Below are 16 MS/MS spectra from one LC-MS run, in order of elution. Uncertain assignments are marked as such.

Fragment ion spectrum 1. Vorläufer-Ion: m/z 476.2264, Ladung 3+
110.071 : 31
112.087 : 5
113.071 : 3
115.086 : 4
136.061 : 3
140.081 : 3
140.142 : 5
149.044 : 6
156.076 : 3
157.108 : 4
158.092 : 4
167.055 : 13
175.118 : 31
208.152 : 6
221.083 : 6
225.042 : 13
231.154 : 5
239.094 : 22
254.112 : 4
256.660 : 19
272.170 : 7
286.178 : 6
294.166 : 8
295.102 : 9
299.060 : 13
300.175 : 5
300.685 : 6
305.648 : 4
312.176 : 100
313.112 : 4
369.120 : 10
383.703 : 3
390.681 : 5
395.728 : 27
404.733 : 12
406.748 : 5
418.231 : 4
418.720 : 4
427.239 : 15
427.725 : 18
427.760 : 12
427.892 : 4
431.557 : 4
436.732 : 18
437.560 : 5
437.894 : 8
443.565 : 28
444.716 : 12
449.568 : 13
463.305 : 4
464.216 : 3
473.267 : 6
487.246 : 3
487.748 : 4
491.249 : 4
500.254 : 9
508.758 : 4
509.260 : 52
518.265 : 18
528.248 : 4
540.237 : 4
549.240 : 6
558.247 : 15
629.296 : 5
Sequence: (+229.16)-RGS(+79.97)STTTDHR [high, 95%]
Share of listed intensity explained: 47% | Organism: Danio rerio
Fragment assignments: {"imm(H)": 110.07, "imm(R-NH3)": 112.09, "y1-H2O": 157.11, "y1-NH3": 158.09, "y1": 175.12, "b3-H3PO4^2": 256.66, "y2-H2O": 294.17, "b4-H3PO4^2": 300.18, "b3^2": 305.65, "y2": 312.18, "b5-H2O^2": 390.68, "p-H3PO4^3": 443.57, "b8-H3PO4^2": 509.26, "y4": 528.25, "b8-H2O^2": 549.24, "b8^2": 558.25, "y5": 629.30}

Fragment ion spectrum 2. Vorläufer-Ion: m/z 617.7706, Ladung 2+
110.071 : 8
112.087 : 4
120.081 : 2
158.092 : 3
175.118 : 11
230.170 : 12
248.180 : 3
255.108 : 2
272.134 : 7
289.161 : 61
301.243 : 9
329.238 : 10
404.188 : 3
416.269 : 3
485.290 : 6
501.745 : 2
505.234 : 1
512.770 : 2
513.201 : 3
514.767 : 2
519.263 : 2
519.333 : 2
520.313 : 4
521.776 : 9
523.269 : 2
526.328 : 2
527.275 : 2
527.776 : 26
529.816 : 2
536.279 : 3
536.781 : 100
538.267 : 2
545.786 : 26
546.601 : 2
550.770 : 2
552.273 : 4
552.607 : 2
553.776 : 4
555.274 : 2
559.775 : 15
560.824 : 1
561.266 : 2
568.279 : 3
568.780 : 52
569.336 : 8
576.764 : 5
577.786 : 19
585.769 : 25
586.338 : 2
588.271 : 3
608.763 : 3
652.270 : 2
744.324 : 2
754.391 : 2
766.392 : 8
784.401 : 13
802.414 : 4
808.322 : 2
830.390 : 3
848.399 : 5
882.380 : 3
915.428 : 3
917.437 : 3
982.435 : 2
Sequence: (+229.16)-VSS(+79.97)M(+15.99)TDNR [high, 95%]
Share of listed intensity explained: 42% | Organism: Danio rerio
Fragment assignments: {"imm(R-NH3)": 112.09, "y1-NH3": 158.09, "y1": 175.12, "cleaved tag": 230.17, "y2-NH3": 272.13, "y2": 289.16, "a1": 301.24, "b1": 329.24, "y3": 404.19, "b2": 416.27, "b3-H3PO4": 485.29, "y4": 505.23, "a3": 555.27, "p-H3PO4^2": 568.78, "p-CH4SO^2": 585.77, "y5-CH4SO": 588.27, "p-H2O^2": 608.76, "y5": 652.27, "y7-H3PO4": 808.32, "b6-H3PO4": 848.40, "b6-CH4SO": 882.38}

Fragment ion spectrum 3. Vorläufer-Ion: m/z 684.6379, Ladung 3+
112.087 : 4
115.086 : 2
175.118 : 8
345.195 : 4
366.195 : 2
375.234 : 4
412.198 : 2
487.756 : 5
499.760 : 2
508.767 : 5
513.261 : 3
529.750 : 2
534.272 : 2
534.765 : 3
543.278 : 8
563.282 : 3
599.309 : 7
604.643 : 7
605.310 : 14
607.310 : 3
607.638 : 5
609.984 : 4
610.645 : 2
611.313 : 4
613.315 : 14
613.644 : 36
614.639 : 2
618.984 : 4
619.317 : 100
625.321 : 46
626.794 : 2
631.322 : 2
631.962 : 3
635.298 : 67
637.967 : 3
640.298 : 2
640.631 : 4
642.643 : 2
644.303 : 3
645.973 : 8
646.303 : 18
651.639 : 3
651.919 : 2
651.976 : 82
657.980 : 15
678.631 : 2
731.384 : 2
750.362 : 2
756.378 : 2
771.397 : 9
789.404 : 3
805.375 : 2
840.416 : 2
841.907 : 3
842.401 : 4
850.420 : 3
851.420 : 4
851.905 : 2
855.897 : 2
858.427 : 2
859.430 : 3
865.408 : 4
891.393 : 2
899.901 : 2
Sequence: (+229.16)-DTERERS(+79.97)PS(+79.97)TELSR [low, 40%]; or (+229.16)-DTERERS(+79.97)PSTELS(+79.97)R [very low, 25%]; or (+229.16)-DTERERS(+79.97)PST(+79.97)ELSR [very low, 15%]
Too few site-determining ions to place the modification firmly.
Organism: Danio rerio
Fragment assignments (top candidate): {"imm(R-NH3)": 112.09, "y1": 175.12, "b1": 345.20, "b4^2": 366.20, "y3": 375.23, "b6-H2O^2": 499.76, "b6^2": 508.77, "b7-H3PO4^2": 543.28, "p-H3PO4^3": 651.98, "p-H2O^3": 678.63, "b4": 731.38, "y7-H3PO4": 771.40}

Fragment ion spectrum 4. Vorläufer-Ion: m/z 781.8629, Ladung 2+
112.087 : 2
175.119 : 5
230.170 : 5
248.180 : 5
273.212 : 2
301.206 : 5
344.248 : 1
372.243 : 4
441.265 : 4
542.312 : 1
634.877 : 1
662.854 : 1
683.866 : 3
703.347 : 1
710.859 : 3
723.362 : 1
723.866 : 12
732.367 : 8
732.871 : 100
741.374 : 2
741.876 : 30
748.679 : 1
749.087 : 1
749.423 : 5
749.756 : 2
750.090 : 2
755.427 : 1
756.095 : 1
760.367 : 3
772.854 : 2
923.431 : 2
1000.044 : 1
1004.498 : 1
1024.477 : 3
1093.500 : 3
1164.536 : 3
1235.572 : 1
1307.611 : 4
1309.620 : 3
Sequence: (+229.16)-AAS(+79.97)TYGGAGGQGTR [very high, 99%]
Share of listed intensity explained: 62% | Organism: Danio rerio
Fragment assignments: {"imm(R-NH3)": 112.09, "y1": 175.12, "cleaved tag": 230.17, "a1": 273.21, "b1": 301.21, "a2": 344.25, "b2": 372.24, "b3-H3PO4": 441.27, "b4-H3PO4": 542.31, "y8": 703.35, "p-H3PO4^2": 732.87, "y9": 760.37, "p-H2O^2": 772.85, "y10": 923.43, "b10-H3PO4": 1004.50, "y11": 1024.48, "y12-H3PO4": 1093.50, "y13-H3PO4": 1164.54}

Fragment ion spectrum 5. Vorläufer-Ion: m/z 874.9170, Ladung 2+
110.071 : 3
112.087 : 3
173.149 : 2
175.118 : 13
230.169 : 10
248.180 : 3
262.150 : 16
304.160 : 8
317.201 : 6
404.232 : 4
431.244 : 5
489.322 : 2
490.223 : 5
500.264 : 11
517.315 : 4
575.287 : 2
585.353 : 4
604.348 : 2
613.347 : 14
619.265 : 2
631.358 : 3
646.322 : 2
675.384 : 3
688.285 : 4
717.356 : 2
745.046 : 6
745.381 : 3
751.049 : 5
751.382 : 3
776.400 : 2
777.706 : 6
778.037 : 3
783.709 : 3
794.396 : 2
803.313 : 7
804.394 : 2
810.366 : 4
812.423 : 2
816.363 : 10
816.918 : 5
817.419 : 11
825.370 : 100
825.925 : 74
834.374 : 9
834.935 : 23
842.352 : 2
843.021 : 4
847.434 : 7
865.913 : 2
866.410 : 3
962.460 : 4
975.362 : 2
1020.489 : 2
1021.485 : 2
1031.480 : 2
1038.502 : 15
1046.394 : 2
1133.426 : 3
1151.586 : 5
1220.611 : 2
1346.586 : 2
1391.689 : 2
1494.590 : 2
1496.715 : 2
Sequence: (+229.16)-SNS(+79.97)LPHSAAGAANSR [very high, 99%]
Share of listed intensity explained: 41% | Organism: Danio rerio
Fragment assignments: {"imm(H)": 110.07, "imm(R-NH3)": 112.09, "y1": 175.12, "cleaved tag": 230.17, "y2": 262.15, "b1": 317.20, "b2": 431.24, "b3-H3PO4": 500.26, "y6": 575.29, "b4-H3PO4": 613.35, "y7": 646.32, "y8": 717.36, "y9": 804.39, "p-H3PO4^2": 825.93, "p-H2O^2": 865.91, "p-H2O^2 13C": 866.41, "y11-H2O": 1020.49, "y11-NH3": 1021.49, "y11": 1038.50, "y12": 1151.59, "y13-H3PO4": 1220.61}

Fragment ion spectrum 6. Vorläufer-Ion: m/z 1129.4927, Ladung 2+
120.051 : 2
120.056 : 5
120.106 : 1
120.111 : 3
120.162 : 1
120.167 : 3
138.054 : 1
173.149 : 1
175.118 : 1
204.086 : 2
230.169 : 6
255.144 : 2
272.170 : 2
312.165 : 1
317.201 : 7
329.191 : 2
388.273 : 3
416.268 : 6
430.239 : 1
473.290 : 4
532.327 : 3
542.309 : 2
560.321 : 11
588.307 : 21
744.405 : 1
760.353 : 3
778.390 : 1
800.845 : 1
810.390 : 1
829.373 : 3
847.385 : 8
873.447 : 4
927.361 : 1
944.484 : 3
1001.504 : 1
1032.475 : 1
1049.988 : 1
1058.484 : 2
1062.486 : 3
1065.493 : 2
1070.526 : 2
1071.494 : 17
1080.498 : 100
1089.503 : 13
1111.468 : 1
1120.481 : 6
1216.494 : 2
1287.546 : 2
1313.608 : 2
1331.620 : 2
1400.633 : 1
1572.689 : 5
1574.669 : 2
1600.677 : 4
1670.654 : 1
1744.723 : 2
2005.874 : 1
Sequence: (+229.16)-SVGSPSEAGSQDS(+79.97)GDGTTGPR [low, 50%]; or (+229.16)-SVGSPSEAGS(+79.97)QDSGDGTTGPR [low, 45%]
Too few site-determining ions to place the modification firmly.
Organism: Danio rerio
Fragment assignments (top candidate): {"y1": 175.12, "cleaved tag": 230.17, "y2-NH3": 255.14, "y2": 272.17, "y3-NH3": 312.17, "b1": 317.20, "y3": 329.19, "a2": 388.27, "b2": 416.27, "y4": 430.24, "b3": 473.29, "a4": 532.33, "b4-H2O": 542.31, "b4": 560.32, "y6": 588.31, "b6": 744.41, "y8": 760.35, "y17-H3PO4^2": 800.85, "y9-H3PO4": 829.37, "b7": 873.45, "y9": 927.36, "b8": 944.48, "b9": 1001.50, "b10-H2O": 1070.53, "p-H3PO4^2": 1080.50, "p-H2O^2": 1120.48, "y14-H3PO4": 1287.55, "b12-H2O": 1313.61, "b12": 1331.62, "b13-H3PO4": 1400.63, "b15-H3PO4": 1572.69, "y17-H3PO4": 1600.68, "b15": 1670.65, "y19-H3PO4": 1744.72}

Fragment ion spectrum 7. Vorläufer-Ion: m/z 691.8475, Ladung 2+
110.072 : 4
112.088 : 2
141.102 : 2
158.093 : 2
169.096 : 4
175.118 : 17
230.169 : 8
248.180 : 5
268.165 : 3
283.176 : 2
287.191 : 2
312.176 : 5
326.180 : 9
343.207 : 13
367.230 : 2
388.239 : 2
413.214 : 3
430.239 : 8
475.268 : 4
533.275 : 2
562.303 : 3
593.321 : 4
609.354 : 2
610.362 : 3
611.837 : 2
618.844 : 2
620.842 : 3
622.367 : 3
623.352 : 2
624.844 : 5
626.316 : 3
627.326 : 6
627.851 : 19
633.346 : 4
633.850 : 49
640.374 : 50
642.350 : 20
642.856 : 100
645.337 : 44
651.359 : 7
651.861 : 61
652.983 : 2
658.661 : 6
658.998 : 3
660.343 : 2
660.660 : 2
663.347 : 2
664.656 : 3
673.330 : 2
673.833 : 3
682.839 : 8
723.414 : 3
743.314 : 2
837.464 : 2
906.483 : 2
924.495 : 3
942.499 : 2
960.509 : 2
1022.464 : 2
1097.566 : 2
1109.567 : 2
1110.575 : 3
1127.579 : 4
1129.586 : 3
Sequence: (+229.16)-GTSST(+79.97)PLSPAR [very high, 98%]
Share of listed intensity explained: 54% | Organism: Danio rerio
Fragment assignments: {"imm(R-NH3)": 112.09, "int(PA-CO)": 141.10, "y1-NH3": 158.09, "int(PA)": 169.10, "y1": 175.12, "cleaved tag": 230.17, "b1": 287.19, "y6-NH3^2": 312.18, "y3-NH3": 326.18, "y3": 343.21, "b2": 388.24, "y4-NH3": 413.21, "y4": 430.24, "b3": 475.27, "b4": 562.30, "y6-H2O": 622.37, "y6-NH3": 623.35, "y6": 640.37, "p-H3PO4^2": 642.86, "b5-H3PO4": 645.34, "p-H2O^2": 682.84, "y7-H3PO4": 723.41, "b5": 743.31, "b8-H3PO4": 942.50, "b8-H2O": 1022.46}

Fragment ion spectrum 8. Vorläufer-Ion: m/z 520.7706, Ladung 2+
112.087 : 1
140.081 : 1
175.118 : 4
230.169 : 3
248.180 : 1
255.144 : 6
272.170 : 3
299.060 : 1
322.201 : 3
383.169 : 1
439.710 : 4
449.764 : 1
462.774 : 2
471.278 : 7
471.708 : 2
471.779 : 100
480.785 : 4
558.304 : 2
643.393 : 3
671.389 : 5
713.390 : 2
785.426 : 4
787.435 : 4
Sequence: (+229.16)-S(+79.97)TASIPR [moderate, 70%]; or (+229.16)-ST(+79.97)ASIPR [very low, 20%]; or (+229.16)-STAS(+79.97)IPR [very low, 10%]
Too few site-determining ions to place the modification firmly.
Organism: Danio rerio
Fragment assignments (top candidate): {"imm(R-NH3)": 112.09, "y1": 175.12, "cleaved tag": 230.17, "y2-NH3": 255.14, "y2": 272.17, "b3-H3PO4": 471.28, "p-H3PO4^2": 471.78, "b4-H3PO4": 558.30, "b5-H3PO4": 671.39}

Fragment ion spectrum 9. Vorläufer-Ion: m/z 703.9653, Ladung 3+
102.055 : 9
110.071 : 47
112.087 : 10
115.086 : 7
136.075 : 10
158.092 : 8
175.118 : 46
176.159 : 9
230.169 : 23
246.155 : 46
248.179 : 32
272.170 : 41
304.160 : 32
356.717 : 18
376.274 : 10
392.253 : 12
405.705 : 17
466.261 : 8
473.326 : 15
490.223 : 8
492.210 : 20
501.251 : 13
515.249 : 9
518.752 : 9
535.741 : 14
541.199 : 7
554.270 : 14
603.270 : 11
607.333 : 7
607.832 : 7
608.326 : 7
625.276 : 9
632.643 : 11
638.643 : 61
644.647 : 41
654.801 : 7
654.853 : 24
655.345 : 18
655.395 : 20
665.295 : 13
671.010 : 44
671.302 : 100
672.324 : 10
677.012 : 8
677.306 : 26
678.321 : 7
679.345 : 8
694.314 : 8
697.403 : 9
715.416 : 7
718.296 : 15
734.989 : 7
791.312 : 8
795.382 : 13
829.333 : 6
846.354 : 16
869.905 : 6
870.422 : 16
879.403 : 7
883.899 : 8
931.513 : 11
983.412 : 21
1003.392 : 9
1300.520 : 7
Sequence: (+229.16)-S(+79.97)VELGPHHQDS(+79.97)TEER [moderate, 75%]; or (+229.16)-S(+79.97)VELGPHHQDST(+79.97)EER [very low, 25%]
Too few site-determining ions to place the modification firmly.
Organism: Danio rerio
Fragment assignments (top candidate): {"imm(E)": 102.06, "imm(H)": 110.07, "imm(R-NH3)": 112.09, "y1-NH3": 158.09, "y1": 175.12, "cleaved tag": 230.17, "y2": 304.16, "b7-H3PO4^2": 466.26, "y8-H3PO4^2": 492.21, "b7^2": 515.25, "y8^2": 541.20, "y5-H3PO4": 603.27, "b3": 625.28, "p-H3PO4^3": 671.30, "y12-H3PO4^2": 694.31, "b5-H3PO4": 697.40, "y6-H3PO4": 718.30, "b5": 795.38, "y7-H3PO4": 846.35, "b7-H3PO4": 931.51, "y8-H3PO4": 983.41}

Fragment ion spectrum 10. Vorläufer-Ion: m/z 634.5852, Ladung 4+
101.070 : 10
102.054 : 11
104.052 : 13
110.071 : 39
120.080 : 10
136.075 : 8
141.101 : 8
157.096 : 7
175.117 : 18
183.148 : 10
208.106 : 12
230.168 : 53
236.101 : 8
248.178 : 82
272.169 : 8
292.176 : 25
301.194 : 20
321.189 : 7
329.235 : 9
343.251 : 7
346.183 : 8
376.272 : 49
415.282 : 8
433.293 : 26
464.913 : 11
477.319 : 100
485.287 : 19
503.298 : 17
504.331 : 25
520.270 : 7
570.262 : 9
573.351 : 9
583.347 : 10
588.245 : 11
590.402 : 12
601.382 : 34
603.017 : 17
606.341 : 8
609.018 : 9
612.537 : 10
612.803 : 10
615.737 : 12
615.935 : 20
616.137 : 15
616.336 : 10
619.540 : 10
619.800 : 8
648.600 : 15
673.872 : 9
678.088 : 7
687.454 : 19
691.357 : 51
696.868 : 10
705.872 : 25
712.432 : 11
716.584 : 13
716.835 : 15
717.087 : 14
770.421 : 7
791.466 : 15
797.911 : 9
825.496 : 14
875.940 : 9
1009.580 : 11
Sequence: (+229.16)-VSSMGM(+15.99)GTGK(+229.16)PSSS(+79.97)PITK(+229.16) [moderate, 75%]; or (+229.16)-VSSMGM(+15.99)GTGK(+229.16)PSS(+79.97)SPITK(+229.16) [very low, 20%]; or (+229.16)-VSSMGM(+15.99)GTGK(+229.16)PS(+79.97)SSPITK(+229.16) [very low, 5%]
Too few site-determining ions to place the modification firmly.
Organism: Danio rerio
Fragment assignments (top candidate): {"imm(M)": 104.05, "cleaved tag": 230.17, "b1": 329.24, "y1": 376.27, "y2": 477.32, "b3-H2O": 485.29, "b3": 503.30, "int(GTGK(+229.16))": 573.35, "y3": 590.40, "y4": 687.45, "b5": 691.36, "b10-H2O^2": 696.87, "b10^2": 705.87, "y10^2": 770.42, "b12^2": 797.91, "b14-H3PO4^2": 875.94}

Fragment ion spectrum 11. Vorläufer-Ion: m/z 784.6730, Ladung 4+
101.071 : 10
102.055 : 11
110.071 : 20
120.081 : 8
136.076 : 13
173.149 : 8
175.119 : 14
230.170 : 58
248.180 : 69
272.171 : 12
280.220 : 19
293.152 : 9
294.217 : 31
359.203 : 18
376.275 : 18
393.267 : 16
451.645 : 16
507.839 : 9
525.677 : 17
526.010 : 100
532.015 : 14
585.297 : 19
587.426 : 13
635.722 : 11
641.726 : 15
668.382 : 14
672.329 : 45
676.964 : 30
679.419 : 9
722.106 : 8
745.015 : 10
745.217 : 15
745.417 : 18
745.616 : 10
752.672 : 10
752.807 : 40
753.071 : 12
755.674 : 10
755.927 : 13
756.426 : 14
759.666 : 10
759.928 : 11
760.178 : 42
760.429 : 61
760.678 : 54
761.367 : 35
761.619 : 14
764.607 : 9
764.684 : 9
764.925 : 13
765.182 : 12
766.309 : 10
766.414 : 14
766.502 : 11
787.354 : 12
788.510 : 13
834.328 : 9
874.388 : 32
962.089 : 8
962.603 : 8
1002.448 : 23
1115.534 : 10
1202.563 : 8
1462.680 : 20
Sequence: (+229.16)-K(+229.16)PTPLK(+229.16)PGS(+79.97)PYSIQSDSPESPR [very high, 99%]
Share of listed intensity explained: 49% | Organism: Danio rerio
Fragment assignments: {"imm(Q)": 101.07, "imm(E)": 102.06, "imm(Y)": 136.08, "y1": 175.12, "cleaved tag": 230.17, "y2": 272.17, "y5^2": 293.15, "b1^2": 294.22, "y3": 359.20, "b3^2": 393.27, "b6^3": 451.65, "y5": 585.30, "b1": 587.43, "y6": 672.33, "b6^2": 676.96, "p-H3PO4^4": 760.18, "p-H3PO4^4 13C": 760.43, "p-H3PO4^4 13C2": 760.68, "int(PTPLK(+229.16))": 766.50, "y7": 787.35, "b9-H3PO4^2": 788.51, "y8": 874.39, "b12-H3PO4^2": 962.09, "y9": 1002.45, "y10": 1115.53, "y11": 1202.56, "y13": 1462.68}

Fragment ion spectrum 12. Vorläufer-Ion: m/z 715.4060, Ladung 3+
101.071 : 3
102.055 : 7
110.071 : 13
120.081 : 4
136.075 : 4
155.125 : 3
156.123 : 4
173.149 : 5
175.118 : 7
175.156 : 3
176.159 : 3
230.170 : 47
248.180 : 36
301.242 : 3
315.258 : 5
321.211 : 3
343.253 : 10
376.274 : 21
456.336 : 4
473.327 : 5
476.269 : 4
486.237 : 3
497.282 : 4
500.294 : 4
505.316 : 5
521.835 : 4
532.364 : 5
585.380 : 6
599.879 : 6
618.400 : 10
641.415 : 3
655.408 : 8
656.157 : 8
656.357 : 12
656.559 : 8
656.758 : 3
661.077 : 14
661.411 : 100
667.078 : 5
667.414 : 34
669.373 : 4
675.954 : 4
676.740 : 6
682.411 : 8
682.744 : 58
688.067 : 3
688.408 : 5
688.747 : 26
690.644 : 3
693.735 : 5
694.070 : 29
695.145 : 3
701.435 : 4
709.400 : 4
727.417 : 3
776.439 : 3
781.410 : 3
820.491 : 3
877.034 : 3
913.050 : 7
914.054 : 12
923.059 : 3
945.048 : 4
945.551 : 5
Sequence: (+229.16)-ILEQQK(+229.16)M(+15.99)T(+79.97)LEK(+229.16) [very high, 99%]
Share of listed intensity explained: 35% | Organism: Danio rerio
Fragment assignments: {"imm(Q)": 101.07, "imm(E)": 102.06, "cleaved tag": 230.17, "a1": 315.26, "b1": 343.25, "y1": 376.27, "b2": 456.34, "y2": 505.32, "b3": 585.38, "b6^2": 599.88, "y3": 618.40, "p-H3PO4^3": 682.74, "p-CH4SO^3": 694.07, "y4-H3PO4": 701.44, "p-H2O^3": 709.40, "y4-H2O": 781.41}

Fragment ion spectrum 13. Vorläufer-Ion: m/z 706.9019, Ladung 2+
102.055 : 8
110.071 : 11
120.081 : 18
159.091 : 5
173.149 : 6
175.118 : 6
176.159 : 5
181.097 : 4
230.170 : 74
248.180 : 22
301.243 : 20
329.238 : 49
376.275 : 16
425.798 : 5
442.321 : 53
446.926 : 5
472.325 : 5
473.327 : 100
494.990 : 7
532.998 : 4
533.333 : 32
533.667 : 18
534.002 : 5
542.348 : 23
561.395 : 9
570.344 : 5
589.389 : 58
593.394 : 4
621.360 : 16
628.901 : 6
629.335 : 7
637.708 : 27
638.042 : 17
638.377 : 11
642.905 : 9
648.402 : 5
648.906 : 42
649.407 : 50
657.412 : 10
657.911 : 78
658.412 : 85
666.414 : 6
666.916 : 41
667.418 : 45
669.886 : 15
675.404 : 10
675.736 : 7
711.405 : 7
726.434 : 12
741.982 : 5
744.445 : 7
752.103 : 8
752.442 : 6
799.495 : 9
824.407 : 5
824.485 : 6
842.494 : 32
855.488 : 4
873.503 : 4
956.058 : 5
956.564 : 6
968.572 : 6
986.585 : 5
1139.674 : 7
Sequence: (+229.16)-VLFPSS(+79.97)PK(+229.16) [high, 95%]
Share of listed intensity explained: 53% | Organism: Danio rerio
Fragment assignments: {"imm(F)": 120.08, "cleaved tag": 230.17, "a1": 301.24, "b1": 329.24, "y1": 376.28, "b2": 442.32, "y2": 473.33, "y3-H3PO4": 542.35, "a3": 561.40, "b3": 589.39, "p-H3PO4^2": 657.91, "p-H3PO4^2 13C": 658.41, "y5-H3PO4": 726.43, "y5": 824.41, "b6-H3PO4": 842.49, "y6-H3PO4": 873.50, "y7-H3PO4": 986.59}

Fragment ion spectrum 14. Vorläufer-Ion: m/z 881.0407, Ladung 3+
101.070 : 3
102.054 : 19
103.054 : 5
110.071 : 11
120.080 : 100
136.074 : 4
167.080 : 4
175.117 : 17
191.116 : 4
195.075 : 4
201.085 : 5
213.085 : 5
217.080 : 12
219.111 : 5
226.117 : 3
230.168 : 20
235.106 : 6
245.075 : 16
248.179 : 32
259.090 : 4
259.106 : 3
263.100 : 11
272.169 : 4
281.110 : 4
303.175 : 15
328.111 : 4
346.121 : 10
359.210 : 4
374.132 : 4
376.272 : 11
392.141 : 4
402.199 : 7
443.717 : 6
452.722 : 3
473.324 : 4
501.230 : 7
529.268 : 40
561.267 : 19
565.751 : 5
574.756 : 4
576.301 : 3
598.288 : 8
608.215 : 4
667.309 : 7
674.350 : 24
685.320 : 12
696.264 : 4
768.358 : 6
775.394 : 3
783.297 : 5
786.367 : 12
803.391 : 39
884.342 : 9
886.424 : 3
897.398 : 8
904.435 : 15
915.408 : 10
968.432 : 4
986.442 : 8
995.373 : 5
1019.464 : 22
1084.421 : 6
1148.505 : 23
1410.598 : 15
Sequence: (+229.16)-ESDLETDEFDFAETSS(+79.97)PEQR [very high, 99%]
Share of listed intensity explained: 77% | Organism: Danio rerio
Fragment assignments: {"imm(Q)": 101.07, "imm(E)": 102.05, "imm(F)": 120.08, "y1": 175.12, "int(FA-CO)": 191.12, "int(AE)": 201.09, "int(TD)": 217.08, "int(FA)": 219.11, "cleaved tag": 230.17, "int(FD-CO)": 235.11, "int(DE)": 245.08, "int(FD)": 263.10, "y2": 303.18, "int(ETD-H2O)": 328.11, "int(ETD)": 346.12, "b1": 359.21, "int(DEF-H2O)": 374.13, "int(DEF)": 392.14, "y4": 529.27, "b3": 561.27, "y5-H3PO4": 598.29, "b4": 674.35, "y6-H3PO4": 685.32, "y5": 696.26, "a5": 775.39, "y6": 783.30, "y7-H3PO4": 786.37, "b5": 803.39, "y7": 884.34, "b6-H2O": 886.42, "b6": 904.44, "y8-H3PO4": 915.41, "y9-H3PO4": 986.44, "y8-H2O": 995.37, "b7": 1019.46, "y9": 1084.42, "b8": 1148.51, "b10": 1410.60}

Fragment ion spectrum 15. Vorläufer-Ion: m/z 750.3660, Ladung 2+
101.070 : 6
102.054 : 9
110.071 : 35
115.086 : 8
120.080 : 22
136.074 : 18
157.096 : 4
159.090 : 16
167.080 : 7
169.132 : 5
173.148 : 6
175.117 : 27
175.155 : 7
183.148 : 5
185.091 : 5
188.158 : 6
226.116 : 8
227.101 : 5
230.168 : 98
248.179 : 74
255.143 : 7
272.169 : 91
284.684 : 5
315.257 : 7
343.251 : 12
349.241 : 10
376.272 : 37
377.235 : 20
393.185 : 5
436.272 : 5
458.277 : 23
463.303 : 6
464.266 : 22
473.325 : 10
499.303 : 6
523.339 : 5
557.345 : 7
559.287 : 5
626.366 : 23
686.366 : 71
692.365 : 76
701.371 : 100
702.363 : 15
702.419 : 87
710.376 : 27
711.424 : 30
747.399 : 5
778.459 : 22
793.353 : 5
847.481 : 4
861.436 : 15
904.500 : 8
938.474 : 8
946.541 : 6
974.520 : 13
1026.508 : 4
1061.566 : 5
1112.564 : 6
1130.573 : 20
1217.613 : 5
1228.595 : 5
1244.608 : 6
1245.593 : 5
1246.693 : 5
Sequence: (+229.16)-FSPWNLSS(+79.97)PR [high, 95%]
Share of listed intensity explained: 39% | Organism: Danio rerio
Fragment assignments: {"imm(F)": 120.08, "imm(W)": 159.09, "y1": 175.12, "cleaved tag": 230.17, "y2-NH3": 255.14, "y2": 272.17, "a1": 349.24, "b1": 377.24, "a2": 436.27, "b2": 464.27, "p-H3PO4^2": 701.37, "b4": 747.40, "b5": 861.44, "y8-H3PO4": 938.47, "b6": 974.52, "b8-H3PO4": 1130.57}

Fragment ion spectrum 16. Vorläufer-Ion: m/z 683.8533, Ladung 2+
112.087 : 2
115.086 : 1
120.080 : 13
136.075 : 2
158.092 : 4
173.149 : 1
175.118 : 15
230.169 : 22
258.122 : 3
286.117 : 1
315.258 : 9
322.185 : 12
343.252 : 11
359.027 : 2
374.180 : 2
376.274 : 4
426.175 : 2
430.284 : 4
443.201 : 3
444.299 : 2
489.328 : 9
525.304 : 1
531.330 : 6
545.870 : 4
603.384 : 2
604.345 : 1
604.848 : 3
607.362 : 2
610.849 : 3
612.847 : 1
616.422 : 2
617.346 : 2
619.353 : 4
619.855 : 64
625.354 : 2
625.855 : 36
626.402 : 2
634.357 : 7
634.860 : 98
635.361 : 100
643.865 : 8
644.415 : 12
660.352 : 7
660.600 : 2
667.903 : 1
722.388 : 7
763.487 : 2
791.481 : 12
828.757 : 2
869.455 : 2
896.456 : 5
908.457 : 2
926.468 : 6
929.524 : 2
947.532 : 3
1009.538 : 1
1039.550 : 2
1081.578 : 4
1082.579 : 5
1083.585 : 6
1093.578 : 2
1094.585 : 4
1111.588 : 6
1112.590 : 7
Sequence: (+229.16)-ISTLFSS(+79.97)FR [low, 60%]; or (+229.16)-ISTLFS(+79.97)SFR [very low, 35%]
Too few site-determining ions to place the modification firmly.
Organism: Danio rerio
Fragment assignments (top candidate): {"imm(R-NH3)": 112.09, "imm(F)": 120.08, "y1-NH3": 158.09, "y1": 175.12, "cleaved tag": 230.17, "a1": 315.26, "y2": 322.19, "b1": 343.25, "b2": 430.28, "b3": 531.33, "a4": 616.42, "b4-H2O": 626.40, "p-H3PO4^2": 634.86, "p-H3PO4^2 13C": 635.36, "b4": 644.42, "a5": 763.49, "b5": 791.48, "y8-H3PO4": 926.47, "b7-H3PO4": 947.53}

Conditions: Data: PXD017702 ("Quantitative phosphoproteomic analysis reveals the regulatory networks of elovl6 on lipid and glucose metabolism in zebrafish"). Species of origin: Danio rerio. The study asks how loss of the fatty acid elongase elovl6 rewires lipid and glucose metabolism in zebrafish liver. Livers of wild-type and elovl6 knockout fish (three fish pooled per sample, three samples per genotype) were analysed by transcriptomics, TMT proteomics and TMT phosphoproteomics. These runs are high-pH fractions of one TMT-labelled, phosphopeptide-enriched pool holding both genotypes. The sample: material: liver; extract: IMAC phosphopeptide enrichment; tmt mix: wild type and elovl6 knockout livers. Digestion was done with trypsin. Fragmentation by HCD; spectra measured on Q Exactive Plus.